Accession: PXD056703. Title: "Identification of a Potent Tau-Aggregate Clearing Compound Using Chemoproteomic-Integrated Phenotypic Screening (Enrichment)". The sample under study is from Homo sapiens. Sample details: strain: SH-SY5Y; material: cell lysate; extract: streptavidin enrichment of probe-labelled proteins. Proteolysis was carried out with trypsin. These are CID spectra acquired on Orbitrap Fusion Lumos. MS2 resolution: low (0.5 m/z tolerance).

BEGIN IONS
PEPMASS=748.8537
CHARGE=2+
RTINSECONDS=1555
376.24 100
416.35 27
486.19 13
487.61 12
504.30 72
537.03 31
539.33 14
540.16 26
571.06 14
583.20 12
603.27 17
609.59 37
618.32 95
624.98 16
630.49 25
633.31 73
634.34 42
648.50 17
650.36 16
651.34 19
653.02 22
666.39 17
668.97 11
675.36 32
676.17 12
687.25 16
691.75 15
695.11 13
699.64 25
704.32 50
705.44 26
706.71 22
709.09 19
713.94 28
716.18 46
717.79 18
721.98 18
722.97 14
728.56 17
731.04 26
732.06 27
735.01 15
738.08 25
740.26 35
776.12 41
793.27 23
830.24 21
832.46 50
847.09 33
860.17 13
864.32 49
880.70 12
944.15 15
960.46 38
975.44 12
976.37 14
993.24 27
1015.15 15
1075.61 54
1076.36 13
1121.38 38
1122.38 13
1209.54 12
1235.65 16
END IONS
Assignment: FNC[Carbamidomethyl]DQQAEQK[TMT6plex]
P(correct): 0.99
Runners-up: none
Mods: carbamidomethylation on C3 and a TMT 6/10/11-plex tag on K10; Calculated monoisotopic mass: 1495.6928 Da; Backbone bonds with an ion: 9 of 9; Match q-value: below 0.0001; Protein: Capping protein-inhibiting regulator of actin dynamics (CRACD, Q6ZU35); Location: 858-867; Organism: Homo sapiens
Peak labels: [(376.24, "y1"), (486.19, "y2-H2O"), (504.30, "y2"), (537.03, "b4"), (618.32, "y8++"), (633.31, "y3"), (675.36, "y9++"), (704.32, "y4"), (705.44, "y4 iso1"), (740.26, "parent-H2O++"), (793.27, "b6"), (832.46, "y5"), (864.32, "b7"), (960.46, "y6"), (976.37, "b8-NH3"), (993.24, "b8"), (1075.61, "y7"), (1121.38, "b9"), (1122.38, "b9 iso1"), (1235.65, "y8")]